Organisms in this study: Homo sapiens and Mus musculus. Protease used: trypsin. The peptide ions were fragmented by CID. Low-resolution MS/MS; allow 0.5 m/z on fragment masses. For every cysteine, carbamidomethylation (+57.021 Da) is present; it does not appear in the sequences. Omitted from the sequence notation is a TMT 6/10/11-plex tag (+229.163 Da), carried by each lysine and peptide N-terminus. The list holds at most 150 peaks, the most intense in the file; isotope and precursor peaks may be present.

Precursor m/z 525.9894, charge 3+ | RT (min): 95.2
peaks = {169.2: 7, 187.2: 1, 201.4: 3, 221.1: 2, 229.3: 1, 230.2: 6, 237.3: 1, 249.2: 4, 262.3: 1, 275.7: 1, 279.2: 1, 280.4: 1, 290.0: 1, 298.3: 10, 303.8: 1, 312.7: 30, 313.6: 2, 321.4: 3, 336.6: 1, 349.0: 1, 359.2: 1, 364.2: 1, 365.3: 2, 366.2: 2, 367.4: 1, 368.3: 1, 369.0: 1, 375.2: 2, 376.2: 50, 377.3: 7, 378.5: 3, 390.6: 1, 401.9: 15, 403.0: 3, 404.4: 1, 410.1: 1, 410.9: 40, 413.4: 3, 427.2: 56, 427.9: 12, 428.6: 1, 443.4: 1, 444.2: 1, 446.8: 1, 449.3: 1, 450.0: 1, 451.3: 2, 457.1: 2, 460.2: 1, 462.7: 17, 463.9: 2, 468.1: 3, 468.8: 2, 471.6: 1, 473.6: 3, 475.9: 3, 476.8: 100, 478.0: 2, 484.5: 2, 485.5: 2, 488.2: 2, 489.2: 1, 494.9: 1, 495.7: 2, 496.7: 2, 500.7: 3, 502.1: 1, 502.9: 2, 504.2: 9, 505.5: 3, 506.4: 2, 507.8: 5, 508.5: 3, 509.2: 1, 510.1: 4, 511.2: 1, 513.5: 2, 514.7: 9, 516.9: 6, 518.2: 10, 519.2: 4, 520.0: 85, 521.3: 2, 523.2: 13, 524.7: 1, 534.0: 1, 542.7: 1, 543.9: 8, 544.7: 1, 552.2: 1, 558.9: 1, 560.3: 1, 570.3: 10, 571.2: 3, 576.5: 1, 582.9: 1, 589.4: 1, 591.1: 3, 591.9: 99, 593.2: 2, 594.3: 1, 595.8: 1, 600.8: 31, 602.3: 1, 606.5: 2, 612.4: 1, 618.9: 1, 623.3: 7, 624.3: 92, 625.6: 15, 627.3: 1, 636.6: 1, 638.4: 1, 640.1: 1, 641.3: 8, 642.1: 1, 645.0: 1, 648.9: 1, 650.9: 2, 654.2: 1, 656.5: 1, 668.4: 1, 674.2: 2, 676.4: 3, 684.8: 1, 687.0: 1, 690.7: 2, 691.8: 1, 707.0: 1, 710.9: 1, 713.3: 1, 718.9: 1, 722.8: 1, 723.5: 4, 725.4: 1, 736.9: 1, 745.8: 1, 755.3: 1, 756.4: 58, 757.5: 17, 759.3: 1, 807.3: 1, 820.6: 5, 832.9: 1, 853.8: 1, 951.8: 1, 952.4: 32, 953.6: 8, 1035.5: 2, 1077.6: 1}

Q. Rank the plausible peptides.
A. NIIADPVTFK (0.99)

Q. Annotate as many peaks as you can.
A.
ion	m/z
y3++	312.7
y1	376.2
y1 isotope	377.3
y5-H2O++	401.9
y5++	410.9
b6++	427.2
b7++	476.8
y7++	504.2
b8-H2O++	518.2
parent-H2O+++	520.0
y2	523.2
b3	570.3
b3 isotope	571.2
b9-H2O++	591.9
b9++	600.8
b4-H2O	623.3
y3	624.3
b4	641.3
b4 isotope	642.1
b5	756.4
b5 isotope	757.5
y5	820.6
b7	952.4
b7 isotope	953.6

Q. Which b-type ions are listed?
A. b3, b4, b5, b6, b7 and b9.

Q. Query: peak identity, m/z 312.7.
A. The annotation at m/z 312.7 is y3++, which stands for the last 3 residues (TFK), charge 2+.

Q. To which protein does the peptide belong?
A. Neurexin-3 (NRXN3, Q9Y4C0, Homo sapiens), residues 867 to 876; number of other genes with the same peptide: 4.